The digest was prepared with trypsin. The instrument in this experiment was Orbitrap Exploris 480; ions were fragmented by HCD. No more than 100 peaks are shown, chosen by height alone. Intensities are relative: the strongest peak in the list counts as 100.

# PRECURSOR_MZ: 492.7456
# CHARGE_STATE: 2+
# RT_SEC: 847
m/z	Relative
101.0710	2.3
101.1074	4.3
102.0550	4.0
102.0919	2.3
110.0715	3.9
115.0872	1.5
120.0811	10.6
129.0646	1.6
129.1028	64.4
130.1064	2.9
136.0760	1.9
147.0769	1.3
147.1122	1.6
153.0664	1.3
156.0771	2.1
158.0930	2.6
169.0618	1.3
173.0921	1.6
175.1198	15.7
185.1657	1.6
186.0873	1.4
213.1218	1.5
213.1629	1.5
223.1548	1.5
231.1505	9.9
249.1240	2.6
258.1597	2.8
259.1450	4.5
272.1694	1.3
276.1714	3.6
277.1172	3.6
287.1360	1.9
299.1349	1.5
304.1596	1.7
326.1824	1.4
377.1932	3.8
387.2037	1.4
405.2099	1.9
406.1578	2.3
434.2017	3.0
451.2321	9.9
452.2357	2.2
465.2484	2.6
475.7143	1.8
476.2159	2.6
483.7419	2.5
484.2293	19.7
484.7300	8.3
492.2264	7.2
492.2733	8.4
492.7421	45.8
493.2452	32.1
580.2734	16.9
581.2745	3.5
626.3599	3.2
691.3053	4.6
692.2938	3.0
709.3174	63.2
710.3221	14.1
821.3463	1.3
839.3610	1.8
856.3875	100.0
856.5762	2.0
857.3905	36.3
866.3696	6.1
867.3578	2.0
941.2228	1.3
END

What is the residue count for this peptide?
7 residues in total.

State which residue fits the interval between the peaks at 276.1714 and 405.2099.
The step is 129.0385; glutamate (E) has residue mass 129.0426 and matches it.

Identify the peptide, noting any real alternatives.
- KFEEFER (0.99)

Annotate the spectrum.
101.11 a(1)
102.06 imm. E
120.08 imm. F
158.09 y(1)-NH3
175.12 y(1)
249.12 internal FE-CO
258.16 b(2)-H2O
259.15 b(2)-NH3
276.17 b(2)
277.12 internal FE
287.14 y(2)-NH3
304.16 y(2)
387.20 b(3)-H2O
405.21 b(3)
434.20 y(3)-NH3
451.23 y(3)
452.24 y(3)+i
483.74 precursor-H2O^2
484.23 precursor-NH3^2
484.73 precursor-NH3^2+i
492.74 precursor^2
493.25 precursor^2+i
580.27 y(4)
581.27 y(4)+i
691.31 y(5)-H2O
692.29 y(5)-NH3
709.32 y(5)
710.32 y(5)+i
839.36 y(6)-NH3
856.39 y(6)
857.39 y(6)+i

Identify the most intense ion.
m/z 856.3875 is labelled y(6), which refers to the last 6 residues (FEEFER), charge 1+.

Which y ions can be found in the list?
y1, y2, y3, y4, y5 and y6.

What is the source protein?
UvrABC system protein B (uvrB, A0A1M6C369, Desulfofundulus thermosubterraneus), residues 381 to 387.